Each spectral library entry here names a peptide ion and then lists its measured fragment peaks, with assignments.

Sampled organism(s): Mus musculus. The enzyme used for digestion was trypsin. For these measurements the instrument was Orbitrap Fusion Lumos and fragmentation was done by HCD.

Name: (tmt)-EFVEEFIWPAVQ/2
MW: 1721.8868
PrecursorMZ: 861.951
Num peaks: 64
120.081 20 F immonium
132.081 3
136.076 2
141.102 16 int(PA-CO)
147.077 24 y1
159.092 40 W immonium
169.097 51 int(PA)
170.060 3
178.199 22
178.206 15
183.149 2
213.087 2
229.118 5 y2-NH3
230.170 17 tag ion
231.098 2
240.171 3
246.145 29 y2
256.145 2 int(WP-CO)
268.166 24 int(PAV)
284.140 3 int(WP)
300.156 3 y3-NH3
310.155 3
317.183 2 y3
331.219 4 a1
346.125 2
355.177 12 int(WPA)
359.213 18 b1
376.276 15
414.236 21 y4
478.287 5 a2
489.361 5
505.320 2
506.282 25 b2
577.355 7 a3
600.315 3 y5
605.350 23 b3
655.339 3
655.840 9
675.446 3
701.404 2
706.398 5 a4
713.373 5
734.393 37 b4
775.487 2
835.441 17
845.423 2 b5-H2O
858.469 2
966.515 3
982.509 23 a6
983.511 27 a6 M+1
992.493 2 b6-H2O
993.501 3
1010.504 82 b6
1011.507 100 b6 M+1
1095.593 7 a7
1096.595 12
1106.579 3
1123.588 30 b7
1124.591 51
1181.614 2
1266.677 4
1282.676 3
1310.674 4
1722.076 2
ID confidence: 0.99

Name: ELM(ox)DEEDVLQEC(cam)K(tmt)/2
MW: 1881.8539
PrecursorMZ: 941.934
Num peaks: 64
136.076 4
178.200 21
178.207 5
180.102 4
197.128 5
199.071 7
215.139 14 a2
217.064 5
230.081 4
230.170 34 tag ion
241.081 4
243.134 7 b2
245.059 3
245.076 9 int(DE)
261.126 5 int(LM(ox))
263.069 25 int(M(ox)D)
308.160 8
326.171 6 b3-CH4SO
328.113 6
356.109 8 int(DEE-H2O)
372.158 57 b3-H2O
374.101 5 int(M(ox)DE-H2O)
374.119 8 int(DEE)
376.153 3 int(LM(ox)D)
376.276 39 y1
390.169 4 b3
392.112 17 int(M(ox)DE)
423.187 10
426.133 4
441.180 6
471.136 4
487.185 31 b4-H2O
489.147 4 int(DEED)
505.196 4 b4
521.154 6 int(M(ox)DEE)
536.306 59 y2
539.339 5
552.230 7
554.173 5
572.185 3
616.228 8 b5-H2O
618.171 5
636.182 11
647.338 10 y3-H2O
665.349 56 y3
697.374 4
727.262 3
741.445 4
775.395 8 y4-H2O
776.381 21 y4-NH3
778.286 3
793.407 75 y4
796.298 5
871.454 13
906.491 100 y5
916.472 3
1005.559 31 y6
1102.576 4 y7-H2O
1120.587 32 y7
1231.620 5 y8-H2O
1249.629 25 y8
1297.689 5
1378.667 8 y9
1493.696 14 y10
ID confidence: 0.99

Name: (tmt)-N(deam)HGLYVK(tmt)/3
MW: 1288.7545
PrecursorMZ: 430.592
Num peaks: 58
136.076 39 Y immonium
143.118 5
173.149 3
175.156 1
176.160 2
178.198 5
178.205 11
186.153 2
195.088 1 int(HG)
204.631 1
218.629 3
222.157 1
227.634 61
230.170 23 tag ion
232.626 3 b2-H2O++
235.144 6
241.631 100 b2++
247.197 2
248.181 7
249.160 2
256.145 14
261.137 2 b3-H2O++
270.142 35 b3++
273.212 7
290.162 1
299.192 6
303.682 2
312.687 24
320.229 1
326.685 4 b4++
331.255 2
345.197 55 b1
359.249 2 y1-NH3
376.276 66 y1
386.260 2
454.261 1 a2
464.245 3 b2-H2O
475.344 53 y2
475.371 1
482.256 18 b2
494.251 4
494.502 5
494.752 4
504.334 1
511.282 7 a3
521.267 3 b3-H2O
539.246 1
539.277 61 b3
539.310 1
561.564 2
572.324 1
624.366 12 a4
638.407 33 y3
652.361 15 b4
751.492 3 y4
787.428 2 a5
808.511 3 y5
815.424 2 b5
ID confidence: 0.99

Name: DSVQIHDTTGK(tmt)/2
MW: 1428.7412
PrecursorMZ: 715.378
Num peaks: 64
166.061 2
175.071 5 a2
178.202 34
187.107 3 int(SV)
197.128 3
203.066 11 b2
214.155 7 int(QI-CO)
223.155 4 int(IH-CO)
228.134 22 int(VQ)
230.170 22 tag ion
242.149 4 int(QI)
251.150 7 int(IH)
253.093 28 int(HD)
256.129 6
274.139 3 a3
284.124 47 b3-H2O
292.103 2
302.135 20 b3
315.166 4 int(SVQ)
319.161 14
354.140 3 int(HDT)
366.177 4 int(IHD)
374.694 2
376.276 13 y1
412.182 5 b4-H2O
422.229 3
430.193 27 b4
433.297 33 y2
435.238 10 y6-H2O++
444.243 40 y6++
477.209 3
490.319 3
494.237 2 int(QIHD)
498.256 4
500.784 3 y7++
516.336 3 y3-H2O
534.345 30 y3
543.277 6 b5
547.296 4
556.301 5 y8-NH3++
564.812 2 y8++
591.365 5
617.382 6 y4-H2O
635.315 2
635.393 78 y4
652.340 3 a6
680.338 6 b6
706.395 4
732.360 3
732.409 12 y5-H2O
733.397 2 y5-NH3
750.419 100 y5
760.405 2
795.362 5 b7
843.453 2
869.467 9 y6-H2O
887.478 99 y6
897.463 5
982.555 3 y7-H2O
1000.563 24 y7
1111.598 4 y8-NH3
1128.624 5 y8
1271.630 3
1275.631 4
ID confidence: 0.99

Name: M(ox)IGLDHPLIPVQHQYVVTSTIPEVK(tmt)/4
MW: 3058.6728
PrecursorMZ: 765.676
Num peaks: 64
169.134 3
174.076 3
178.201 5
199.108 12 int(PE-CO)
227.103 15 int(PE)
230.170 8 tag ion
233.132 9 a2
245.113 3
261.127 4 b2
266.125 5 int(QH)
273.108 12
318.148 3 b3
325.187 4 int(PVQ)
344.145 4
351.224 23 y4++
351.745 8
374.102 3
376.276 27 y1
475.345 44 y2
546.260 4 b5
551.825 14
586.377 4 y3-H2O
590.305 7 int(PVQHQ)
604.387 31 y3
619.320 8 b6-CH4SO
655.324 4 a6
666.360 10
683.318 12 b6
701.440 100 y4
715.894 8
734.393 5 b13++
742.906 5
746.420 4
753.368 8 int(PVQHQY)
781.414 6
798.422 18 b14++
829.457 3 b8-CH4SO
838.928 8
847.954 5
848.456 7
852.436 9
865.956 4
866.456 5
879.954 17 b15++
880.453 23 b15++ M+1
893.455 6 b8
897.488 4
897.990 5
912.947 3
913.525 3
915.991 4
929.488 12 b16++
929.989 18 b16++ M+1
942.541 11 b9-CH4SO
951.505 5
978.544 3 a9
979.022 5 b17++
979.525 9 b17++ M+1
1006.539 23 b9
1076.588 3
1175.657 4
1202.660 4 b11
1266.720 5 b12-CH4SO
1330.718 10 b12
ID confidence: 0.99